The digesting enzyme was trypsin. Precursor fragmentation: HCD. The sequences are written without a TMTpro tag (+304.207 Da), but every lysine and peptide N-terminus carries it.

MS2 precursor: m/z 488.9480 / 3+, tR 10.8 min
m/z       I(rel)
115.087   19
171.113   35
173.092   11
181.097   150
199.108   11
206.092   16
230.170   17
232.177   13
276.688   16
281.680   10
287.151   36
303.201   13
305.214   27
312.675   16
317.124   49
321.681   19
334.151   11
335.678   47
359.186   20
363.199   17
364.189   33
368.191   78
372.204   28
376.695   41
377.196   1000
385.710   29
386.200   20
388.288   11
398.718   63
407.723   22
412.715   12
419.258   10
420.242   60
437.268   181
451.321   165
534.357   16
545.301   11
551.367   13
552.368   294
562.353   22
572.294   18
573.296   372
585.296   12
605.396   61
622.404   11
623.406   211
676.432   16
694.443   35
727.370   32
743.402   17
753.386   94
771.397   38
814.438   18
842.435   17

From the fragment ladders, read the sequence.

Precursor record: m/z 488.9480 | charge 3+ | neutral mass 1463.822 Da.

y series, read from the C-terminus, beginning at water plus a proton (19.018):
y1 451.321: +432.303 = K(+304.21)
y2 552.368: +101.047 = T
y3 623.406: +71.038 = A
y4 694.443: +71.037 = A
The last y ion falls 770.39 short of MH+, which corresponds to a gap, not read here

Reading from the N-terminal end, the b series starts at a proton (1.007):
b1 420.242: +419.235 = D with the terminal +304.21
b2 573.296: +153.054 = H(+15.99)
b4 771.397: +198.101 = a gap consistent with P + T
b5 842.435: +71.038 = A
Last b -> MH+ - H2O (whole peptide): 604.38 = a gap, not read here

Putting the steps together: DH[Oxidation][198.101 Da]AATK. This is not a full sequence.

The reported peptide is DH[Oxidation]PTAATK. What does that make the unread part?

Gap 198.101 -> PT (198.100)
Its calculated mass is 1463.823 Da, and the precursor gives 1463.822.

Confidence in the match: 90%
Peak identities: [(451.321, "y1"), (552.368, "y2"), (276.688, "y2++"), (623.406, "y3"), (694.443, "y4"), (420.242, "b1"), (573.296, "b2"), (287.151, "b2++"), (335.678, "b3++"), (771.397, "b4"), (386.200, "b4++"), (842.435, "b5"), (534.357, "y2-H2O"), (605.396, "y3-H2O"), (303.201, "y3-H2O++"), (676.432, "y4-H2O"), (753.386, "b4-H2O"), (377.196, "b4-H2O++"), (412.715, "b5-H2O++"), (545.301, "a2"), (743.402, "a4"), (814.438, "a5"), (171.113, "int PT-CO"), (173.092, "int TA"), (181.097, "int PT-H2O"), (199.108, "int PT"), (305.214, "whole tag")]